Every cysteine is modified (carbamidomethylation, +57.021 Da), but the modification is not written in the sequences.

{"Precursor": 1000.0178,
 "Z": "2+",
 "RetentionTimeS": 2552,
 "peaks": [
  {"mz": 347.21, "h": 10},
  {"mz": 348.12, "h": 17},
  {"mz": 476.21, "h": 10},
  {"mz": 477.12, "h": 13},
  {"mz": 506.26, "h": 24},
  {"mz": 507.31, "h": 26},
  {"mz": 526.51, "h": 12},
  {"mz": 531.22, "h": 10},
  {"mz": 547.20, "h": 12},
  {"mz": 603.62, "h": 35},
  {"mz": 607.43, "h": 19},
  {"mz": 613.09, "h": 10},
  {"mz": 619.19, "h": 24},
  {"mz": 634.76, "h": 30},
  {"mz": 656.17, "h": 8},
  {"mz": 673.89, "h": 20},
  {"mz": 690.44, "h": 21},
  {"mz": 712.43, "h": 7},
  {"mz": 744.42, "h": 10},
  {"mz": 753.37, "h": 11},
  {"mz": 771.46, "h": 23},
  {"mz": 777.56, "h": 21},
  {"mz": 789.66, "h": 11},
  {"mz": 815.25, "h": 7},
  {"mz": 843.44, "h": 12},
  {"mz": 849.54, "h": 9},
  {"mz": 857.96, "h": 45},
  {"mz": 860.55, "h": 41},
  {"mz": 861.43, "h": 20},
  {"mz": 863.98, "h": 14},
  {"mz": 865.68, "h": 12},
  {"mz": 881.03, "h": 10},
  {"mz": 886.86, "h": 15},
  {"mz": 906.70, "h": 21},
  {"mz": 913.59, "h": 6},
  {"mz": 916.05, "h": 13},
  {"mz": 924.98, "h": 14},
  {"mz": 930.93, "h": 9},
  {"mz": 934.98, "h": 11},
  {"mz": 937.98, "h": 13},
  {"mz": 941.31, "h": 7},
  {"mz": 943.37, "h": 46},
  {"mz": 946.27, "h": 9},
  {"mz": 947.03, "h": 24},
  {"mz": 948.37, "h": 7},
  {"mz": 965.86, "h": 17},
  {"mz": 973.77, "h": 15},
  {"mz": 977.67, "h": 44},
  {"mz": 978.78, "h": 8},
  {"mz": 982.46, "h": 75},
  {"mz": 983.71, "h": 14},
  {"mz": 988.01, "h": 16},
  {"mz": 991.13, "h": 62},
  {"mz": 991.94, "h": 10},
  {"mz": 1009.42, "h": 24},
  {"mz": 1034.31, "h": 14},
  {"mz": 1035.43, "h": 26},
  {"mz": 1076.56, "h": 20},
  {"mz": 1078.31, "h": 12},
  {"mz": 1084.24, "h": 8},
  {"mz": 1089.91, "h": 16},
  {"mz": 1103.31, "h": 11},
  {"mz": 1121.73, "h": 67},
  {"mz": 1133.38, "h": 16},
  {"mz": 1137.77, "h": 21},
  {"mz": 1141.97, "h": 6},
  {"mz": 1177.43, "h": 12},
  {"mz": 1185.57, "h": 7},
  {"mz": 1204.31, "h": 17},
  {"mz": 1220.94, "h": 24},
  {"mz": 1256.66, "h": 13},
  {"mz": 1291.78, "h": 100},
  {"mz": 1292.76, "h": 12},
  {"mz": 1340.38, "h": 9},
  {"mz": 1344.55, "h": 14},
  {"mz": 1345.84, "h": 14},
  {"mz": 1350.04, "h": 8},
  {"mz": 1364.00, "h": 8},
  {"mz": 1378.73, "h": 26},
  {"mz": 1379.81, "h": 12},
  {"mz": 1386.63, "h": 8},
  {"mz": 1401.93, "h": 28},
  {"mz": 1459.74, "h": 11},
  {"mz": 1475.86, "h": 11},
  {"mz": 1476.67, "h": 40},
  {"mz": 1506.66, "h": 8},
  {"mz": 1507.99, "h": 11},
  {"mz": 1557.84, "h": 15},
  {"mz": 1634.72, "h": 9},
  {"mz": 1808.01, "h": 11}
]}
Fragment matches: 347.21: b3-H2O+, 476.21: b4-NH3+, 506.26: y4+, 690.44: y6+ or b6-H2O+, 777.56: y7+, 860.55: b8-H2O+, 906.70: y8+, 948.37: b9-NH3+, 977.67: y9+, 978.78: y9+ isotope, 991.13: prec-H2O++, 1076.56: b11-NH3+, 1121.73: y11+, 1220.94: y12+, 1291.78: y13+, 1292.76: y13+ isotope, 1378.73: y14+, 1379.81: y14+ isotope, 1475.86: b15-H2O+, 1506.66: y15+, 1634.72: y16+, 1808.01: b18-NH3+
Peptide: QHVQQSAVSGAESALPYAR, probability 99%
Calculated mass: 1997.9919 Da
Error: +14.6 ppm
Matched intensity: 34%
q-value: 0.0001
Residues the ladder does not order: Q1-V3, S9-G10, S13-L15, P16-R19

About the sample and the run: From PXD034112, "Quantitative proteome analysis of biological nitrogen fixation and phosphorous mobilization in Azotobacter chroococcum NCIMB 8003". Label-free quantitative proteomics of the free-living diazotroph Azotobacter chroococcum grown under nitrogen-fixing (diazotrophic) and/or phosphorus-mobilizing conditions. Cells were sampled at matched growth and consumption rates to compare proteome changes between conditions. The dataset was later reanalysed to test how statistical methods affect functional enrichment. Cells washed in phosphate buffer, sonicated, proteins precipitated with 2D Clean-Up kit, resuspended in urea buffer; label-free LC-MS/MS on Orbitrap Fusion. Sample conditions: organism: Azotobacter chroococcum; strain: NCIMB 8003; material: cells. Proteolytic enzyme: trypsin. MS instrument: Orbitrap Fusion | fragmentation: CID. Fragments were measured at unit resolution, so match them within 0.5 m/z.